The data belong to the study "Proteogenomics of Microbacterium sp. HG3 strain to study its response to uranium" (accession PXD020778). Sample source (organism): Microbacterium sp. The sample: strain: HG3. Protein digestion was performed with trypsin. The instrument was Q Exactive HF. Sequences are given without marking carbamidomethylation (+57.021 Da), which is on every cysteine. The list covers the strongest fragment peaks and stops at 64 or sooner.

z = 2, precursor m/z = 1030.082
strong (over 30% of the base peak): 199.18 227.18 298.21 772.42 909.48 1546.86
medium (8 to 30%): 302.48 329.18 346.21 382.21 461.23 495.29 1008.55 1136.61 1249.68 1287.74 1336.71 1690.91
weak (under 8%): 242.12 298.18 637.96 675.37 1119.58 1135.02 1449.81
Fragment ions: {"346.21": "y3", "461.23": "y4", "675.37": "y6", "772.42": "y7", "909.48": "y8", "1008.55": "y9", "1136.61": "y10", "1249.68": "y11", "1336.71": "y12", "1449.81": "y13", "1546.86": "y14", "1690.91": "y16", "227.18": "b2", "298.21": "b3", "1287.74": "b13", "329.18": "y3-NH3", "1119.58": "y10-NH3", "495.29": "b6-H2O", "199.18": "a2", "242.12": "int(GSP)", "298.18": "int(SPL)"}
Potential peptides: {"LLAAGSPLSIQVHPTIDQAK": "high, 99%"}
Mods: none
Elemental formula: C92H155N25O28
Calculated monoisotopic mass: 2058.1473 Da
Bond coverage: 14 of 19
Neutral mass: 2058.149 Da
Residues the ladder does not order: G5-S6, T15-I16, Q18-K20